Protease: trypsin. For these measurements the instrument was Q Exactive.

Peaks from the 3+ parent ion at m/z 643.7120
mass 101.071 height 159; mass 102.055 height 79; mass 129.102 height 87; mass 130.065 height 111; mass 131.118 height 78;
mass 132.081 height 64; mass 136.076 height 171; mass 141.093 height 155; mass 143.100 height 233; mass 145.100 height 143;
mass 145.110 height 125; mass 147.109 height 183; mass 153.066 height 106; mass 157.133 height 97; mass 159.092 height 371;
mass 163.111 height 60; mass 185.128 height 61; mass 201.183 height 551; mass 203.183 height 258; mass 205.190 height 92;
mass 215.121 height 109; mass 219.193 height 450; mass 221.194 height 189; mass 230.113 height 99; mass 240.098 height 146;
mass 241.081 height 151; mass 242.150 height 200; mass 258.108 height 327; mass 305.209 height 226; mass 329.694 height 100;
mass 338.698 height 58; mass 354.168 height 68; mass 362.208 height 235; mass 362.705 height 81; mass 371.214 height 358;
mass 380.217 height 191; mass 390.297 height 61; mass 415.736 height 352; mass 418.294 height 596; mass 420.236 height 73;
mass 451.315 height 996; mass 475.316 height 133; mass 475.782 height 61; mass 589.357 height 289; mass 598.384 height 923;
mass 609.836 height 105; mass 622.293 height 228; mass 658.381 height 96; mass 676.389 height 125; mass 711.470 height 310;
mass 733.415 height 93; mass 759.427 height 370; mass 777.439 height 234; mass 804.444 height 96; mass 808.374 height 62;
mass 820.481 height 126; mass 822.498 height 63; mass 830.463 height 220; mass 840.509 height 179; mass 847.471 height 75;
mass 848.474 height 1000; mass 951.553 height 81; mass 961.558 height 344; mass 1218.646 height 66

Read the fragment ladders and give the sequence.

A neutral mass of 1928.114 Da follows from the precursor at m/z 643.7120 with charge 3+.

From a start of water plus a proton (19.018), the y ions read from the C-terminal end:
y1 451.315: +432.297 = K(+304.21)
y2 598.384: +147.069 = F
y3 711.470: +113.086 = L/I
y4 840.509: +129.039 = E
Subtracting the last y ion from MH+: 1088.61 = a gap that this step does not resolve

Beginning at a proton (1.007), read the b ions from the N-terminus:
b1 418.294: +417.287 = L/I with the terminal +304.21
b2 475.316: +57.022 = G
b3 589.357: +114.041 = N
b4 676.389: +87.032 = S
b5 777.439: +101.050 = T
b6 848.474: +71.035 = A
b7 961.558: +113.084 = L/I
b9 1218.646: +257.088 = perhaps C(+57.02) + P, or E + Q (order unknown)
Interval from the last b ion to the full peptide (MH+ less H2O): 692.46 = a gap that this step does not resolve

Across the two ladders, b 961.558 to the complement of y 840.509: 128.06 = Q

Matched peptide: (+304.21)-IGNSTAIQELFK(+304.21). Calculated mass: 1928.119 Da. The masses do not tell L from I, so that choice is not read from the ladders.

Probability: 0.99
Fragment ions: imm. Q (101.071); imm. E (102.055); int. AI-CO (157.133); int. AI (185.128); int. QE-CO (230.113); int. QE-H2O (240.098); int. IQ (242.150); int. QE (258.108); cleaved tag (305.209); a1+ (390.297); b1+ (418.294); y1+ (451.315); b2+ (475.316); y5-H2O++ (475.782); b3+ (589.357); y2+ (598.384); b4-H2O+ (658.381); b4+ (676.389); y3+ (711.470); b5-H2O+ (759.427); b5+ (777.439); a6+ (820.481); y4-H2O+ (822.498); b6-H2O+ (830.463); y4+ (840.509); b6+ (848.474); b7+ (961.558); b9+ (1218.646)